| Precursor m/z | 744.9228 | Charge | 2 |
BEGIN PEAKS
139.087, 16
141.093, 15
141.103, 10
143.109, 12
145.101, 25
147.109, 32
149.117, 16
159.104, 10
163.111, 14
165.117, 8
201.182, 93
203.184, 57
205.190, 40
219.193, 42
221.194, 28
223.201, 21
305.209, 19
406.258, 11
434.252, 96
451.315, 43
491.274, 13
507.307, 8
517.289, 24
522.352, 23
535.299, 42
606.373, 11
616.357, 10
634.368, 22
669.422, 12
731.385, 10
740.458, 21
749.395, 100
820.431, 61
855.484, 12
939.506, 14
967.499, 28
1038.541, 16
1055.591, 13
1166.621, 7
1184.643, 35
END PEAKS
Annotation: 451.315 (y1 +K[+304.2054]); 522.352 (y2 +A); 669.422 (y3 +F); 740.458 (y4 +A); 855.484 (y5 +D); 1055.591 (y7 +TV); 434.252 (b1 +[+304.2054]-E); 535.299 (b2 +T); 634.368 (b3 +V); 749.395 (b4 +D); 820.431 (b5 +A); 967.499 (b6 +F); 1038.541 (b7 +A); 517.289 (b2-H2O); 616.357 (b3-H2O); 731.385 (b4-H2O); 406.258 (a1); 507.307 (a2); 606.373 (a3); 939.506 (a6); 305.209 (whole tag)
Proposed sequence: [+304.2054]-ETVDAFAK[+304.2054]
Est. probability: 99%
Other candidates: none
Modifications: an iTRAQ 8-plex tag on the N-terminus and an iTRAQ 8-plex tag on K8
Elemental formula: C53[13C]14H109N15[15N]2O20
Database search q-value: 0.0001
Protein's organism: Capra hircus
Observed mass: 1487.831 Da
Residues whose order the peaks leave open: none

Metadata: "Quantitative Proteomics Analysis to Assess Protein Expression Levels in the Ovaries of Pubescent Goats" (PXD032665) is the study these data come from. The origin of the sample is Capra hircus. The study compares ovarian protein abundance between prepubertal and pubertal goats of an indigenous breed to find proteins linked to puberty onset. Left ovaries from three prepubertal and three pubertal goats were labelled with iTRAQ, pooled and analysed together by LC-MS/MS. Recorded for this sample: strain: Anhui white goat; material: ovary; itraq mix: prepubertal and pubertal ovaries. Digestion protease: trypsin. What were the spectra measured on? Q Exactive HF.